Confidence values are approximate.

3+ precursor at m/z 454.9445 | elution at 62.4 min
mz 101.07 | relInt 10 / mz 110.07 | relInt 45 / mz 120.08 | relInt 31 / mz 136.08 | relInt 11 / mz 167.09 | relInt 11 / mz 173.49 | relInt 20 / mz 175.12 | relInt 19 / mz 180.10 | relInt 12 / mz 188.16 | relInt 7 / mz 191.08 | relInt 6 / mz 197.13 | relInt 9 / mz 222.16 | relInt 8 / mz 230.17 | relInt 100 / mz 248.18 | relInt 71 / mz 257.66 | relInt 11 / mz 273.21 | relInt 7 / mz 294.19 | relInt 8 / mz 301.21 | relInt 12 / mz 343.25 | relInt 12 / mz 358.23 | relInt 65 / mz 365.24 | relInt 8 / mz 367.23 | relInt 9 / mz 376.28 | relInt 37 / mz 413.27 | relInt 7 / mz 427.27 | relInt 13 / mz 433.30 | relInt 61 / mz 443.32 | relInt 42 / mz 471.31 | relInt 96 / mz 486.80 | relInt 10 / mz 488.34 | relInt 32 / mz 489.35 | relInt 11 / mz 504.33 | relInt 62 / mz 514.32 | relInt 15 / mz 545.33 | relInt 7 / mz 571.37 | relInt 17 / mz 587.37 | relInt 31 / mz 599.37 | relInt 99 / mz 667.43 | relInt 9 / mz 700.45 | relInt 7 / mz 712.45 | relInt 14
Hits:
1) [TMT6plex]-AGIQIM[Oxidation]AGK[TMT6plex] [0.99]
Modifications: a TMT 6/10/11-plex tag on the N-terminus, oxidation on M6 and a TMT 6/10/11-plex tag on K9; Precursor mass error: +0.7 ppm; Share of listed intensity explained: 62%; Backbone bonds with an ion: 8 of 8; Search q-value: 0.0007; Neutral mass: 1361.812 Da; Stretches of unproven order: none
What each peak is:
mz 101.07 | relInt 10 | assignment Q immonium / mz 110.07 | relInt 45 | assignment unassigned / mz 120.08 | relInt 31 | assignment unassigned / mz 136.08 | relInt 11 | assignment unassigned / mz 167.09 | relInt 11 | assignment unassigned / mz 173.49 | relInt 20 | assignment unassigned / mz 175.12 | relInt 19 | assignment unassigned / mz 180.10 | relInt 12 | assignment unassigned / mz 188.16 | relInt 7 | assignment unassigned / mz 191.08 | relInt 6 | assignment unassigned / mz 197.13 | relInt 9 | assignment unassigned / mz 222.16 | relInt 8 | assignment unassigned / mz 230.17 | relInt 100 | assignment cleaved tag / mz 248.18 | relInt 71 | assignment unassigned / mz 257.66 | relInt 11 | assignment unassigned / mz 273.21 | relInt 7 | assignment a1 / mz 294.19 | relInt 8 | assignment unassigned / mz 301.21 | relInt 12 | assignment b1 / mz 343.25 | relInt 12 | assignment unassigned / mz 358.23 | relInt 65 | assignment b2 / mz 365.24 | relInt 8 | assignment unassigned / mz 367.23 | relInt 9 | assignment unassigned / mz 376.28 | relInt 37 | assignment y1 / mz 413.27 | relInt 7 | assignment unassigned / mz 427.27 | relInt 13 | assignment unassigned / mz 433.30 | relInt 61 | assignment y2 / mz 443.32 | relInt 42 | assignment a3 / mz 471.31 | relInt 96 | assignment b3 / mz 486.80 | relInt 10 | assignment unassigned / mz 488.34 | relInt 32 | assignment unassigned / mz 489.35 | relInt 11 | assignment unassigned / mz 504.33 | relInt 62 | assignment y3 / mz 514.32 | relInt 15 | assignment unassigned / mz 545.33 | relInt 7 | assignment unassigned / mz 571.37 | relInt 17 | assignment a4 / mz 587.37 | relInt 31 | assignment y4-64 / mz 599.37 | relInt 99 | assignment b4 / mz 667.43 | relInt 9 | assignment unassigned / mz 700.45 | relInt 7 | assignment y5-64 / mz 712.45 | relInt 14 | assignment b5

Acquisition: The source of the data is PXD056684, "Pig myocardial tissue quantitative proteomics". The sample is from Sus scrofa domesticus. Sample conditions: strain: Large White; material: myocardial tissue. Protein digestion was performed with trypsin. Measured on Orbitrap Fusion (HCD).